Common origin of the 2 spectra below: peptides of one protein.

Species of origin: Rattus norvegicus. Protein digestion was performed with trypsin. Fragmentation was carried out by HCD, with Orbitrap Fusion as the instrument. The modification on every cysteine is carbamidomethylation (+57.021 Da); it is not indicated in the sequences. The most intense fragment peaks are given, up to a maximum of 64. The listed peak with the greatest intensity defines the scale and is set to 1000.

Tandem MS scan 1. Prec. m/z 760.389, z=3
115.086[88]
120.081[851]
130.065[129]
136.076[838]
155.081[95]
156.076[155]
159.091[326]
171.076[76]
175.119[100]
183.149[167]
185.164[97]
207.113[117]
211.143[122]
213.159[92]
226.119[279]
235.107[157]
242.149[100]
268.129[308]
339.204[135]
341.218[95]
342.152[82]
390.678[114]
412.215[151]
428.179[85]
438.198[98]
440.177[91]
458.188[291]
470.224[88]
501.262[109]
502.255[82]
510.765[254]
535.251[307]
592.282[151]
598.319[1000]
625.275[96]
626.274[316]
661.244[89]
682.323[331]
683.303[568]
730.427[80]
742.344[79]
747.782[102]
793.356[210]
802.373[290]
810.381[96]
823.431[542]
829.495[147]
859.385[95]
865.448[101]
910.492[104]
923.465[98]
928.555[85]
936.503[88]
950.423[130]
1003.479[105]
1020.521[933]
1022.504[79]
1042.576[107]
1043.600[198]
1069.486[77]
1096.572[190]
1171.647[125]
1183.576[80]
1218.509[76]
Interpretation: VLQAGVLDNWYPLQGGQGQVH [99%]
Peak identities:
* 136.076 = imm(Y)
* 156.076 = y1
* 159.091 = imm(W)
* 185.164 = a2
* 213.159 = b2
* 341.218 = b3
* 502.255 = y10-NH3(2+)
* 510.765 = y10(2+)
* 682.323 = y7
* 742.344 = y13(2+)
* 793.356 = y8-NH3
* 810.381 = y8
* 910.492 = b9
* 923.465 = y9
* 1003.479 = y10-NH3
* 1020.521 = y10
* 1096.572 = b10
* 1183.576 = y11

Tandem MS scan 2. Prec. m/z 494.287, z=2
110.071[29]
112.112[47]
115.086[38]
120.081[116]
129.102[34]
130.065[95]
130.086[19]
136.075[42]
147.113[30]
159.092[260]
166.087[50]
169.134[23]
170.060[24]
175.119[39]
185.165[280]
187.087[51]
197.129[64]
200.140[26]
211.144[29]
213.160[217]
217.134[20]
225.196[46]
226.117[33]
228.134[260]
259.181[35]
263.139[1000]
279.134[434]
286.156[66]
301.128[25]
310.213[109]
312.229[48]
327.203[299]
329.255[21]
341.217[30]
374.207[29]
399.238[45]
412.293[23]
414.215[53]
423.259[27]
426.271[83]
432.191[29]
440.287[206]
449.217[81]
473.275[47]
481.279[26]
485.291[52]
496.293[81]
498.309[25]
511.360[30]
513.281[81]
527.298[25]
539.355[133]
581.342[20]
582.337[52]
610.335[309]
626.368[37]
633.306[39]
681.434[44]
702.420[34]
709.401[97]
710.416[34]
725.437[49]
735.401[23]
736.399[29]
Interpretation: IVVQVWPF [99%]
Peak identities:
* 120.081 = imm(F)
* 159.092 = imm(W)
* 166.087 = y1
* 185.165 = a2
* 200.140 = internal-VQ-CO
* 213.160 = b2
* 228.134 = internal-VQ
* 263.139 = y2
* 286.156 = internal-VW
* 312.229 = b3
* 327.203 = internal-VVQ
* 412.293 = a4
* 414.215 = internal-QVW
* 423.259 = b4-NH3
* 426.271 = internal-VVQV
* 440.287 = b4
* 449.217 = y3
* 511.360 = a5
* 513.281 = internal-VQVW
* 539.355 = b5
* 725.437 = b6

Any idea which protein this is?
Extended synaptotagmin-1 (Esyt1, Q9Z1X1).

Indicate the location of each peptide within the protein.
IVVQVWPF (137-144), VLQAGVLDNWYPLQGGQGQVH (415-435).

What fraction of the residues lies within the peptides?
29 of 1088 residues; coverage 3%.